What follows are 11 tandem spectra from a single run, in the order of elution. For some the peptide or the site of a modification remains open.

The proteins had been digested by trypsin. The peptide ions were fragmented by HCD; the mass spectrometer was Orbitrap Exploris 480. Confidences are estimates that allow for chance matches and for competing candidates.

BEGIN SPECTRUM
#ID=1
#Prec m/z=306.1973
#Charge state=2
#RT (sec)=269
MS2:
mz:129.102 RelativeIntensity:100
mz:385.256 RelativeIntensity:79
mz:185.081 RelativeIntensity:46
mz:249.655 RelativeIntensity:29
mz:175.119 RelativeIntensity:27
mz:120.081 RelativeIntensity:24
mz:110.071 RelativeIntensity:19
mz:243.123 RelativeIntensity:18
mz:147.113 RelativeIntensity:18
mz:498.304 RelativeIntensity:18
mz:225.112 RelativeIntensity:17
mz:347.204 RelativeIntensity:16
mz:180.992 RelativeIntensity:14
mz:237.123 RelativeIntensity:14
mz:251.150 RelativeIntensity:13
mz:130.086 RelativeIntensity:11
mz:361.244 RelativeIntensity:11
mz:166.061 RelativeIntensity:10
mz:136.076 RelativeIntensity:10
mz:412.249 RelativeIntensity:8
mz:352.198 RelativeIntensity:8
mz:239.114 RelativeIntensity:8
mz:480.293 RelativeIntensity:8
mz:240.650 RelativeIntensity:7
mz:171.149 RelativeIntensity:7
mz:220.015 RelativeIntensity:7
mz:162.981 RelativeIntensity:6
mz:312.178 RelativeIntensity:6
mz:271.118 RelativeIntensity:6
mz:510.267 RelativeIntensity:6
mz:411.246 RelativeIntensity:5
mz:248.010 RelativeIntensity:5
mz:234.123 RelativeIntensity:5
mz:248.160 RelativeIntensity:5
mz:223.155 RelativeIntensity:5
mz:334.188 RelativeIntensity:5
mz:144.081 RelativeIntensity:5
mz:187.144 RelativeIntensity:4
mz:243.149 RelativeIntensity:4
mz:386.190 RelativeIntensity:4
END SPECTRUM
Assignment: unknown
Precursor neutral mass: 610.380 Da

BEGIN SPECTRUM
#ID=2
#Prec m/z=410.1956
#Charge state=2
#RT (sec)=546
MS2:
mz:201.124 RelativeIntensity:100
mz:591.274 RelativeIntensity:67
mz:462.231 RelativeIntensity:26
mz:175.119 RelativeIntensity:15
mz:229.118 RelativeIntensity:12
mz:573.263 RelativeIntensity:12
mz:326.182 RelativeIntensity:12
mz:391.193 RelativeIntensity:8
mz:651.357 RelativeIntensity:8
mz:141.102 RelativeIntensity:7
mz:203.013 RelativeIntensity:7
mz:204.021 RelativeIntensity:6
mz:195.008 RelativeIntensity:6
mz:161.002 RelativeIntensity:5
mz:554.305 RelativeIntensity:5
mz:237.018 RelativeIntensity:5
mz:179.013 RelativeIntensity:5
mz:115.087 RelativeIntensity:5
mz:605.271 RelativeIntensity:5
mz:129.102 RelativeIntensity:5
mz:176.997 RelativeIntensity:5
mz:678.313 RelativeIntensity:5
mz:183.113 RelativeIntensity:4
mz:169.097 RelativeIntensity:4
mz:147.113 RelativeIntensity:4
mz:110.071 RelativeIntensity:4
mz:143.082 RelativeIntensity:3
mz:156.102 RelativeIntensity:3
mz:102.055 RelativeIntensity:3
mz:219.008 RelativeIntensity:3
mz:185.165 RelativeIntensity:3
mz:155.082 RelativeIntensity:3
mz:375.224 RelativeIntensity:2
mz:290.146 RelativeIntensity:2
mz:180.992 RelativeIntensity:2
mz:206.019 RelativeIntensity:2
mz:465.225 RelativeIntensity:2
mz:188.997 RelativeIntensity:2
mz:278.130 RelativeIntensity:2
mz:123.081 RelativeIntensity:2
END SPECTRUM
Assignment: DIEATDR
Match probability: 90%
Formula: C32H54N10O15
Share of listed intensity explained: 65%
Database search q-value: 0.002
Precursor neutral mass: 818.377 Da
Marked peaks: 175.119 (y1 +R), 290.146 (y2 +D), 391.193 (y3 +T), 462.231 (y4 +A), 591.274 (y5 +E), 229.118 (b2 +DI), 573.263 (y5-H2O), 201.124 (a2), 102.055 (immonium E)

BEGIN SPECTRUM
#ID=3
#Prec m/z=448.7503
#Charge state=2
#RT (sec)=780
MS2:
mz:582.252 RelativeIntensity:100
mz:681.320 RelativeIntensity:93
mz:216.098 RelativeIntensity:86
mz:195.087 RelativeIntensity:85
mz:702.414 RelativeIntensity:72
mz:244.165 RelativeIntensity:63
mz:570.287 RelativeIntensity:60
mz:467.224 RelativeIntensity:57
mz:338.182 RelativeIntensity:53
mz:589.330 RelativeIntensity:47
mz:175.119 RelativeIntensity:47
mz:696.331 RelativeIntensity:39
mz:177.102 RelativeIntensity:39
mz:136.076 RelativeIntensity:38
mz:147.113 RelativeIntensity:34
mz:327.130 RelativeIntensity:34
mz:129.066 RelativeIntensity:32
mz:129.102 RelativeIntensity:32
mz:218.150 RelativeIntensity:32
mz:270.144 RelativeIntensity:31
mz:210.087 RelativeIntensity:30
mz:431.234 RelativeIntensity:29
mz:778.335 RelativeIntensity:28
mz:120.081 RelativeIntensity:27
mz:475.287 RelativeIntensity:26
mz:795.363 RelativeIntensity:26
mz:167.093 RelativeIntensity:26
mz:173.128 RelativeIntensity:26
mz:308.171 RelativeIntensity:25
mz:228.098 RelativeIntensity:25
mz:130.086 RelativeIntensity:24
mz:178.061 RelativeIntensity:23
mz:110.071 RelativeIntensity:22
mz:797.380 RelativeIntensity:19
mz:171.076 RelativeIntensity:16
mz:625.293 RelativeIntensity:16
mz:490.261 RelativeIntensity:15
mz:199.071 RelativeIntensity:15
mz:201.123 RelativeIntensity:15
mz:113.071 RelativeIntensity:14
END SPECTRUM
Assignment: GHLVEVSR
Match probability: 80%
Precursor neutral mass: 895.486 Da
Marked peaks: 175.119 (y1 +R), 490.261 (y4 +EVS), 589.330 (y5 +V), 702.414 (y6 +L), 195.087 (b2 +GH), 308.171 (b3 +L), 167.093 (a2), 110.071 (immonium H)
Likely also present: TNVDEYR (2+, m/z 448.71): 216.098 (b2), 338.182 (y2), 467.224 (y3), 582.252 (y4), 681.320 (y5), 795.363 (y6)

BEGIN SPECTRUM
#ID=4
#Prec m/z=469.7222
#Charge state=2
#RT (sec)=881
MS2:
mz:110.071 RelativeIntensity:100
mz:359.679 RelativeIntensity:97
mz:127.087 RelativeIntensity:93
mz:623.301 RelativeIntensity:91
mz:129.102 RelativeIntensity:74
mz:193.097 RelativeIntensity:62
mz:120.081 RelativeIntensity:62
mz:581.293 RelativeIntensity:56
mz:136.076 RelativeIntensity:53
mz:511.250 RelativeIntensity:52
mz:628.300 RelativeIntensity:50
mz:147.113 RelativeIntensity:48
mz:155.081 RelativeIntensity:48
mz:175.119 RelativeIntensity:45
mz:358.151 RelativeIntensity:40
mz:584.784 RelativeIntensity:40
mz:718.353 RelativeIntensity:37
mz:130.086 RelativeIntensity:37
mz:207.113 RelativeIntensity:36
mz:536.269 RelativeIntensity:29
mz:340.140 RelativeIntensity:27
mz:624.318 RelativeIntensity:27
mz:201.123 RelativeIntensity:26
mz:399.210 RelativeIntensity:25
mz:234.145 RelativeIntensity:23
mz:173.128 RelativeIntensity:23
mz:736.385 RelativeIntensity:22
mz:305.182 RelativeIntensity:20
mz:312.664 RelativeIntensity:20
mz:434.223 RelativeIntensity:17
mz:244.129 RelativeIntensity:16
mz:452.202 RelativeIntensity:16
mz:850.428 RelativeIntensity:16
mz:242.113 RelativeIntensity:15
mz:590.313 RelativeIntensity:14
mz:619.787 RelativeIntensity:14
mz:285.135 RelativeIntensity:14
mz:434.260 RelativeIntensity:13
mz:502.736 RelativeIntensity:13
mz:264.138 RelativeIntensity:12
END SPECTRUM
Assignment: TASSSAESAK
Match probability: 70%
Precursor neutral mass: 937.430 Da
Marked peaks: 147.113 (y1 +K), 305.182 (y3 +SA), 434.223 (y4 +E), 129.102 (y1-H2O), 130.086 (y1-NH3), 201.123 (y2-NH3), 244.129 (y5-H2O++), 155.081 (b2-H2O), 242.113 (b3-H2O)
Likely also present: GPSFGNNISHSHR (3+, m/z 470.56): 175.119 (y1), 399.210 (y3), 536.269 (y4), 623.301 (y5), 736.385 (y6), 850.428 (y7)

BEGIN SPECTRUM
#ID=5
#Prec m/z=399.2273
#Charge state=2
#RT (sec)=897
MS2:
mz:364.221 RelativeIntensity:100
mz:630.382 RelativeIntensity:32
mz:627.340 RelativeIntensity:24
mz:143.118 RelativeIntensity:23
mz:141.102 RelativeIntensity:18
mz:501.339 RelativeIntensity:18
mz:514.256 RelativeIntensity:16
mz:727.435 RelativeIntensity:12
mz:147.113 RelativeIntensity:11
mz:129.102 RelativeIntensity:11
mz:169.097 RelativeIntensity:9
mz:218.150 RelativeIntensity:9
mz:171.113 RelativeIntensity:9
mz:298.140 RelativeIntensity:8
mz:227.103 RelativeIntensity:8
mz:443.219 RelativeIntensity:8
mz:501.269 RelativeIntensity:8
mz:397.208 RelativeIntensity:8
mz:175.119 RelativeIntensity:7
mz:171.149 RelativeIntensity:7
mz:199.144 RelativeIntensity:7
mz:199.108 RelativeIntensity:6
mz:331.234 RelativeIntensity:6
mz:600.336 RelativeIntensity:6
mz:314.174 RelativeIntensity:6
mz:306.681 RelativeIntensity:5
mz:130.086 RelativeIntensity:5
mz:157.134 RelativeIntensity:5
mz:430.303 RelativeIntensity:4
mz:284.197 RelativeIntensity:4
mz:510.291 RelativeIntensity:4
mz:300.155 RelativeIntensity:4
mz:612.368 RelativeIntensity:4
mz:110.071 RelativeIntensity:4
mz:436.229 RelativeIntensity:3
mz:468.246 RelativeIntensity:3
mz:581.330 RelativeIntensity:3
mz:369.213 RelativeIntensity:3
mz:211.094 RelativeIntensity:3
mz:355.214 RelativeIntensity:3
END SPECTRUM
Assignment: unknown
Precursor neutral mass: 796.440 Da

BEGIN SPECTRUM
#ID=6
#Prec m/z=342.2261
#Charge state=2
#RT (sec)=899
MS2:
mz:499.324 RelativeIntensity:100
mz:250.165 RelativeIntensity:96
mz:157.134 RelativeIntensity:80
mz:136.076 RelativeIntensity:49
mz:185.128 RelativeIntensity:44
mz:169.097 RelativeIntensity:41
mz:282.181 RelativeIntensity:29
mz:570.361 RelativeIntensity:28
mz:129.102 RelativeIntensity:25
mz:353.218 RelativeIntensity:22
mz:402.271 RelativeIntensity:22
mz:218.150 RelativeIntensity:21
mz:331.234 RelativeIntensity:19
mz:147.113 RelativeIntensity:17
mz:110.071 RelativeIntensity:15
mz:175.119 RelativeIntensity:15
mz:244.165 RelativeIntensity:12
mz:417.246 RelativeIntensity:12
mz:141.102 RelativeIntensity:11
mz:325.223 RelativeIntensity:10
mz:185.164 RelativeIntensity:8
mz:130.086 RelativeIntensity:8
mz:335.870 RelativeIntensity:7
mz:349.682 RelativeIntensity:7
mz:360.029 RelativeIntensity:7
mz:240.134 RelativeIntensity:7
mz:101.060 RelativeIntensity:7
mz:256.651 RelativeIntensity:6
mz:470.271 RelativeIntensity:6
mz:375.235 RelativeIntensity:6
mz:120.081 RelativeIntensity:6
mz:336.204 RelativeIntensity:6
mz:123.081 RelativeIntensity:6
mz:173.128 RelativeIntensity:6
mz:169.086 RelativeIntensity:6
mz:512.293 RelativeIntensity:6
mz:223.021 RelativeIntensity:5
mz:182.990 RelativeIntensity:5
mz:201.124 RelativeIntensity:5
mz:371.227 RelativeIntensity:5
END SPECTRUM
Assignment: IAPAIAK
Match probability: 90%
Formula: C32H58N8O8
Share of listed intensity explained: 74%
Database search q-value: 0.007
Precursor neutral mass: 682.438 Da
Marked peaks: 147.113 (y1 +K), 218.150 (y2 +A), 331.234 (y3 +I), 402.271 (y4 +A), 499.324 (y5 +P), 250.165 (y5++), 570.361 (y6 +A), 185.128 (b2 +IA), 282.181 (b3 +P), 353.218 (b4 +A), 129.102 (y1-H2O), 130.086 (y1-NH3), 201.124 (y2-NH3), 157.134 (a2), 325.223 (a4), 141.102 (int. AP-CO), 169.097 (int. AP), 240.134 (int. APA)

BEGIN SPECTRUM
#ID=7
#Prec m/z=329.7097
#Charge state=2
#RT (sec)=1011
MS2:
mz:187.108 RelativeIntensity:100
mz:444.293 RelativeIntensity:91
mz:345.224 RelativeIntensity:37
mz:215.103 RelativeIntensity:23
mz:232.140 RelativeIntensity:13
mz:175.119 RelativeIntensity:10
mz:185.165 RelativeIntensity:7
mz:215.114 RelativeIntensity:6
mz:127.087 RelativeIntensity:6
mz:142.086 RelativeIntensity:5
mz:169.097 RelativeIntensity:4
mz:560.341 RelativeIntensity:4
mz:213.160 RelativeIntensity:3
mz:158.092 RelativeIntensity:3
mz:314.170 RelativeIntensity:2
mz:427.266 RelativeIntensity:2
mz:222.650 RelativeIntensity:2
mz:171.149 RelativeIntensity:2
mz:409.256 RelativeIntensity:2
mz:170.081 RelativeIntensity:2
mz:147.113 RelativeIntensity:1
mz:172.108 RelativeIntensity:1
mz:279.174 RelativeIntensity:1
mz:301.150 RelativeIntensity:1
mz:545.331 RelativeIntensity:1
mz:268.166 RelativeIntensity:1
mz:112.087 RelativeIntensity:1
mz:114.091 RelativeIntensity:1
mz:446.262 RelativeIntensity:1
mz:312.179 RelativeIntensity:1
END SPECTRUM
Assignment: not identified
Precursor neutral mass: 657.405 Da

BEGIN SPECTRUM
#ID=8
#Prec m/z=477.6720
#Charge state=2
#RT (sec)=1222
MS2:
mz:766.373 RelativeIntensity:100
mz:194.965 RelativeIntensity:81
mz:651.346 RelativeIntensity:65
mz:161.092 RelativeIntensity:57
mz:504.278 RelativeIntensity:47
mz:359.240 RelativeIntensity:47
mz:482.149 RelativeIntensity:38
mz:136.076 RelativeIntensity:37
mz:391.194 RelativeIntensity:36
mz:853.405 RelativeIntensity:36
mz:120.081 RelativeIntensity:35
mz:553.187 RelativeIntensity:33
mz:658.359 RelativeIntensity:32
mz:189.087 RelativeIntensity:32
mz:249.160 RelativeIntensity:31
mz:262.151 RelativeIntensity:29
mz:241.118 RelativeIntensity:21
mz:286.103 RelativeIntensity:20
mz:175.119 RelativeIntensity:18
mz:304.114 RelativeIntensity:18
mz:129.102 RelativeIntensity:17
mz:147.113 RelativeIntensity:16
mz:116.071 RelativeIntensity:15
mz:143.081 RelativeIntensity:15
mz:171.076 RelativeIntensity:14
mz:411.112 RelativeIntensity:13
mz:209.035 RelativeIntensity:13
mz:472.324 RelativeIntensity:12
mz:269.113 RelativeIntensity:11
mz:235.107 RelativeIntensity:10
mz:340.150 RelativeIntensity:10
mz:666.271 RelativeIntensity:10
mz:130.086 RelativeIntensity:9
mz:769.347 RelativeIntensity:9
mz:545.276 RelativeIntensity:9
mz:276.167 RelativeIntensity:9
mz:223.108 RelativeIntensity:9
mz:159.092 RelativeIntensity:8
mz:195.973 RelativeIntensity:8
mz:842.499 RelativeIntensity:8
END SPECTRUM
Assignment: unknown
Precursor neutral mass: 953.329 Da

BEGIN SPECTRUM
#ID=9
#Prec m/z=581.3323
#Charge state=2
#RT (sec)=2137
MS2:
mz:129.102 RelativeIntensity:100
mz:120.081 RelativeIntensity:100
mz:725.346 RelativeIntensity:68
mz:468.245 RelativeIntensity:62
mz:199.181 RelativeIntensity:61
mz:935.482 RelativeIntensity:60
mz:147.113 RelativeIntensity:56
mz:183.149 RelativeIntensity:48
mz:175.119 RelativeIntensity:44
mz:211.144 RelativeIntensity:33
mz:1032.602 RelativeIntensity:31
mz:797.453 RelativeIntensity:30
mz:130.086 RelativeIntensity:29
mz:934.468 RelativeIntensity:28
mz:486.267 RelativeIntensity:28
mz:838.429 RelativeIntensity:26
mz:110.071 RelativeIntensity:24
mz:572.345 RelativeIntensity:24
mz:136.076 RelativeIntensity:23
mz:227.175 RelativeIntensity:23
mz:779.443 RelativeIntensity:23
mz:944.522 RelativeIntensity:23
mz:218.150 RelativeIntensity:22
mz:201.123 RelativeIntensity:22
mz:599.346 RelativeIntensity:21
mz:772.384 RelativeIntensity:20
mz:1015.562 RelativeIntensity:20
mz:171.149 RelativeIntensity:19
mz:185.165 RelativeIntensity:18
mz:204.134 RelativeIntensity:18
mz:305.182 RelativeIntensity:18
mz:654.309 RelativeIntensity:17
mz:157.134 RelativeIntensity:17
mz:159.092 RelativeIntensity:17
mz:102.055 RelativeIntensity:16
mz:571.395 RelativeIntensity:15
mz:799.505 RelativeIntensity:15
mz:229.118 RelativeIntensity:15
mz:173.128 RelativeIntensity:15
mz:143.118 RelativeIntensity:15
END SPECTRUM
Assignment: RLTDLPTFAK
Match probability: 85%
Formula: C53H88N14O15
Share of listed intensity explained: 37%
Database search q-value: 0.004
Precursor neutral mass: 1160.650 Da
Marked peaks: 147.113 (y1 +K), 218.150 (y2 +A), 486.267 (b4), 599.346 (b5 +L), 797.453 (b7 +PT), 944.522 (b8 +F), 1015.562 (b9 +A), 129.102 (y1-H2O), 130.086 (y1-NH3), 201.123 (y2-NH3), 779.443 (b7-H2O), 120.081 (immonium F)

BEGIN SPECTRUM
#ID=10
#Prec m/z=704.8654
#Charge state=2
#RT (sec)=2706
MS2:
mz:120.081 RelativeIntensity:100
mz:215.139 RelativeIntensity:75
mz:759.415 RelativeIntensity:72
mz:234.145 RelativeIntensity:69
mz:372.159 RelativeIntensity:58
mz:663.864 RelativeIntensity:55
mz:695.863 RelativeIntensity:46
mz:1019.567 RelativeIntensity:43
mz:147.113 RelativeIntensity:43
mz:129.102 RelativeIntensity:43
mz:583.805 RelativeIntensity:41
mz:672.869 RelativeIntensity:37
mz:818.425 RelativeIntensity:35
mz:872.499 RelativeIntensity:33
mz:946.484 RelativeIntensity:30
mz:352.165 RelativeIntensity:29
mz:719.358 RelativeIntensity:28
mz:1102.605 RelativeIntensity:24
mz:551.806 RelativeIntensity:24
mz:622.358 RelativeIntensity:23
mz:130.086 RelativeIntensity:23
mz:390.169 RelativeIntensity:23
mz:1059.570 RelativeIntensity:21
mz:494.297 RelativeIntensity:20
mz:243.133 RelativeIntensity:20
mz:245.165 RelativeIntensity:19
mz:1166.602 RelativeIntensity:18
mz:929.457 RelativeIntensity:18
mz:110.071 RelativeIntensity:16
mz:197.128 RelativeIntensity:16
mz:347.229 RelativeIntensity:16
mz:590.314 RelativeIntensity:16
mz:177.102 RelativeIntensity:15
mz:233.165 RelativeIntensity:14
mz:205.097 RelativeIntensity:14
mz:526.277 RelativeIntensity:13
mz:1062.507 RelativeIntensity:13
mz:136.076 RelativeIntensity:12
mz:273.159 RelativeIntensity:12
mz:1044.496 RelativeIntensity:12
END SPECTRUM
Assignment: no peptide assigned
Precursor neutral mass: 1407.716 Da

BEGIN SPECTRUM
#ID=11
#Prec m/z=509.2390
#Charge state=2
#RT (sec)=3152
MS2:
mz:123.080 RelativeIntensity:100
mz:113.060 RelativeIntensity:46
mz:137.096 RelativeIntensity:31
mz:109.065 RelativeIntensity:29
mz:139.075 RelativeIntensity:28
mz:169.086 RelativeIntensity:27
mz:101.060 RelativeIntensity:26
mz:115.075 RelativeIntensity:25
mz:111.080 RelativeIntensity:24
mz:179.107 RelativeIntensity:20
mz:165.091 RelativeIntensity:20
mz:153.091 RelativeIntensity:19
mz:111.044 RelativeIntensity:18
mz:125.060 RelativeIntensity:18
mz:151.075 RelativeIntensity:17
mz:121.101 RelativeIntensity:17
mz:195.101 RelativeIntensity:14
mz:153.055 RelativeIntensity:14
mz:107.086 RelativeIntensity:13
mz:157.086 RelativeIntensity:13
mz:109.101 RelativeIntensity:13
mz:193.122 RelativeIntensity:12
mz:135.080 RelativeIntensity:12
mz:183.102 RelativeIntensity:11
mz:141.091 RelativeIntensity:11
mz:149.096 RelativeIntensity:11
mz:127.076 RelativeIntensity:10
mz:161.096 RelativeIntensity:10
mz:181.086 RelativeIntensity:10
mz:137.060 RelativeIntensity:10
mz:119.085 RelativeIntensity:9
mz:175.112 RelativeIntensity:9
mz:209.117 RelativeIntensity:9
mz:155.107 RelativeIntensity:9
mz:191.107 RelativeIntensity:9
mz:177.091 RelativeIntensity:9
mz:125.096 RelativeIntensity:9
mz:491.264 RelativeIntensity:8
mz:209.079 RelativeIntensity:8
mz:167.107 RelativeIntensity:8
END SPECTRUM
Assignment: none found
Precursor neutral mass: 1016.463 Da